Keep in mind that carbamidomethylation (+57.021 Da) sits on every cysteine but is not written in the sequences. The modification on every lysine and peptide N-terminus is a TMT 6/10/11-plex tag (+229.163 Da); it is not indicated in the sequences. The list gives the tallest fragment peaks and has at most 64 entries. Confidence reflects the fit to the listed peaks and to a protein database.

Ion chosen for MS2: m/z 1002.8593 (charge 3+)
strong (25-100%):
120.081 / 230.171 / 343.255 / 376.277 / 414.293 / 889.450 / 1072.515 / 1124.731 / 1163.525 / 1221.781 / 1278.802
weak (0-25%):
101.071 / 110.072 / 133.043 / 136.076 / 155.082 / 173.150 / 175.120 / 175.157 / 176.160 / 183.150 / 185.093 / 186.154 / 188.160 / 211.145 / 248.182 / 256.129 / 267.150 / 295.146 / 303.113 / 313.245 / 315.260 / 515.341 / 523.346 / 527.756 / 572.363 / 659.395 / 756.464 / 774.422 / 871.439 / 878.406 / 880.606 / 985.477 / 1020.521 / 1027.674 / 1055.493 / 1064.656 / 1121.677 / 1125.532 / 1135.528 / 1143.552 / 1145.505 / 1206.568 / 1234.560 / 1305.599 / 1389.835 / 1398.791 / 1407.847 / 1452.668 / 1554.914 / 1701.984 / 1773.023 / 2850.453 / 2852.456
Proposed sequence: LATGSDDNCAAFFEGPPFKFK
P(correct): 0.99
Runners-up: n/a
PTMs: only the fixed ones; Share of listed intensity explained: 75%; Cleavages seen: 19 of 20; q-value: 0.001; From protein: WD repeat-containing protein 1 (WDR1, O75083); Protein positions: 162-182; Taxon: Homo sapiens
Peak annotations:
ion	m/z
imm(F)	120.081
imm(C(cam))	133.043
int. GP	155.082
whole tag	230.171
int. FF-CO	267.150
int. FF	295.146
int. CAA	303.113
a1	315.260
b1	343.255
y1	376.277
b2	414.293
b3	515.341
y2	523.346
b4	572.363
b5	659.395
b6	774.422
b7-H2O	871.439
y3	880.606
b7	889.450
b8-H2O	985.477
y4	1027.674
y5	1124.731
a9	1135.528
b9-H2O	1145.505
b9	1163.525
a10	1206.568
y6	1221.781
b10	1234.560
y7	1278.802
b11	1305.599
y8-H2O	1389.835
y8	1407.847
b12	1452.668
y9	1554.914
y10	1701.984
y11	1773.023

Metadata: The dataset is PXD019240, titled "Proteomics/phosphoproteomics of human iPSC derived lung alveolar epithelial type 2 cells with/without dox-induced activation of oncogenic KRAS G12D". The sample comes from Homo sapiens. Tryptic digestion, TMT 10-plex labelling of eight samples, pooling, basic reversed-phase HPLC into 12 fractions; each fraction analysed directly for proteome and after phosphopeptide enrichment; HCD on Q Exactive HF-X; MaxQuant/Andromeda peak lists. Sample conditions: strain: iPSC line with NKX2-1 GFP and SFTPC tdTomato reporters; material: iPSC-derived alveolar epithelial type 2 cells; genotype: doxycycline-inducible KRAS G12D in AAVS1; extract: whole proteome; tmt mix: doxycycline vs vehicle. Digestion enzyme: trypsin. Instrument: Q Exactive HF-X. Where isotope peaks gave a fragment's charge, it was converted to its singly charged m/z.